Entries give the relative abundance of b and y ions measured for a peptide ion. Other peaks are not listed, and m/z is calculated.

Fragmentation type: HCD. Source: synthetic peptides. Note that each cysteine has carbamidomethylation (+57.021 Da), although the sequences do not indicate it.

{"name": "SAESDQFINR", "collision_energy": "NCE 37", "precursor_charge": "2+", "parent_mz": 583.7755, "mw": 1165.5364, "masses": [159.076, 175.119, 288.119, 289.162, 375.151, 402.246, 549.314, 677.373, 792.400, 879.432, 1008.474, 1079.512], "heights": [8403, 5010, 1992, 4551, 793, 6470, 4810, 8042, 8027, 10000, 4946, 278], "annotation": ["b(2)", "y(1)", "b(3)", "y(2)", "b(4)", "y(3)", "y(4)", "y(5)", "y(6)", "y(7)", "y(8)", "y(9)"]}

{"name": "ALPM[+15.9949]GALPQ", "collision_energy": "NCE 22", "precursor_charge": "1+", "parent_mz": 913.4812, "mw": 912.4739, "masses": [147.076, 244.129, 282.181, 357.213, 428.250, 429.217, 485.272, 486.238, 557.275, 632.307, 670.359, 729.360, 767.412, 842.444], "heights": [9, 338, 14, 345, 11, 101, 52, 1383, 1323, 22, 10000, 3845, 197, 17], "annotation": ["y(1)", "y(2)", "b(3)", "y(3)", "y(4)", "b(4)", "y(5)", "b(5)", "b(6)", "y(6)", "b(7)", "y(7)", "b(8)", "y(8)"]}

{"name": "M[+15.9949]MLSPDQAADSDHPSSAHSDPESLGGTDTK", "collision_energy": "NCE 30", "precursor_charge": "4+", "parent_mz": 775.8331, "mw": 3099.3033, "masses": [147.113, 248.160, 279.083, 363.187, 392.167, 479.199, 502.748, 521.257, 578.278, 672.307, 691.362, 778.394, 800.324, 804.018, 819.338, 842.360, 843.384, 874.711, 903.722, 907.437, 911.914, 941.416, 969.427, 1004.490, 1012.943, 1070.457, 1105.975, 1119.516, 1141.494, 1205.523, 1206.548, 1263.037, 1278.498, 1311.563, 1343.607], "heights": [360, 2822, 8882, 223, 2922, 2100, 1487, 317, 1622, 882, 324, 1250, 576, 873, 340, 1243, 3433, 10000, 4763, 369, 1770, 983, 298, 7051, 1047, 1927, 1919, 941, 2202, 369, 1312, 705, 376, 663, 306], "annotation": ["y(1)", "y(2)", "b(2)", "y(3)", "b(3)", "b(4)", "y(10)(2+)", "y(5)", "y(6)", "y(13)(2+)", "y(7)", "y(8)", "b(15)(2+)", "y(24)(3+)", "b(7)", "y(25)(3+)", "y(17)(2+)", "y(26)(3+)", "y(27)(3+)", "y(9)", "y(18)(2+)", "y(28)(3+)", "y(19)(2+)", "y(10)", "y(20)(2+)", "y(21)(2+)", "y(22)(2+)", "y(11)", "y(23)(2+)", "y(24)(2+)", "y(12)", "y(25)(2+)", "b(12)", "y(26)(2+)", "y(13)"]}

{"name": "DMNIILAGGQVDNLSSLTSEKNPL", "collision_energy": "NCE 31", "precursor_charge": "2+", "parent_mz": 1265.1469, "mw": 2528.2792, "masses": [229.155, 247.075, 343.198, 361.118, 471.293, 474.202, 587.286, 600.335, 687.367, 700.370, 771.407, 788.415, 828.428, 885.450, 901.499, 988.531, 1075.563, 1112.577, 1207.633, 1302.690, 1417.717], "heights": [2979, 1063, 1221, 8838, 1543, 10000, 5474, 654, 1471, 2454, 1816, 1779, 592, 452, 490, 1256, 1144, 513, 478, 776, 648], "annotation": ["y(2)", "b(2)", "y(3)", "b(3)", "y(4)", "b(4)", "b(5)", "y(5)", "y(6)", "b(6)", "b(7)", "y(7)", "b(8)", "b(9)", "y(8)", "y(9)", "y(10)", "b(11)", "y(23)(2+)", "y(12)", "y(13)"]}

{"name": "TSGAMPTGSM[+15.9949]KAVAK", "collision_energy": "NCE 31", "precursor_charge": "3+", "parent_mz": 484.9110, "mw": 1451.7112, "masses": [147.113, 159.113, 189.087, 218.150, 246.108, 317.146, 317.218, 388.255, 404.223, 448.186, 454.747, 503.273, 516.350, 533.239, 568.794, 604.312, 618.292, 632.823, 676.339, 750.418, 807.439, 908.487, 1005.540], "heights": [1289, 48, 2410, 1079, 544, 432, 186, 219, 232, 146, 442, 10000, 172, 199, 2074, 497, 335, 2661, 1252, 196, 795, 660, 2700], "annotation": ["y(1)", "y(3)(2+)", "b(2)", "y(2)", "b(3)", "b(4)", "y(3)", "y(4)", "y(8)(2+)", "b(5)", "y(9)(2+)", "y(10)(2+)", "y(5)", "b(11)(2+)", "y(11)(2+)", "y(12)(2+)", "b(13)(2+)", "y(13)(2+)", "y(14)(2+)", "y(7)", "y(8)", "y(9)", "y(10)"]}

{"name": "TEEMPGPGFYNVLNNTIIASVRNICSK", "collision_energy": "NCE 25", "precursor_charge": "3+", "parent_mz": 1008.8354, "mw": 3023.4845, "masses": [147.113, 231.098, 234.145, 360.140, 491.181, 574.316, 588.233, 645.255, 795.425, 851.967, 876.472, 901.501, 958.523, 963.504, 1034.541, 1040.054, 1113.589, 1142.099, 1147.625, 1190.626, 1219.136, 1259.623, 1267.663, 1333.183, 1397.704, 1475.800, 1702.927], "heights": [207, 2466, 215, 7252, 1336, 160, 163, 251, 434, 557, 208, 347, 683, 311, 526, 1160, 488, 258, 413, 2056, 1384, 841, 10000, 235, 191, 158, 135], "annotation": ["y(1)", "b(2)", "y(2)", "b(3)", "b(4)", "y(10)(2+)", "b(5)", "b(6)", "y(14)(2+)", "y(15)(2+)", "y(7)", "y(16)(2+)", "y(17)(2+)", "y(8)", "y(9)", "y(18)(2+)", "y(19)(2+)", "y(20)(2+)", "y(10)", "y(21)(2+)", "y(22)(2+)", "b(23)(2+)", "y(23)(2+)", "y(24)(2+)", "y(25)(2+)", "y(13)", "y(15)"]}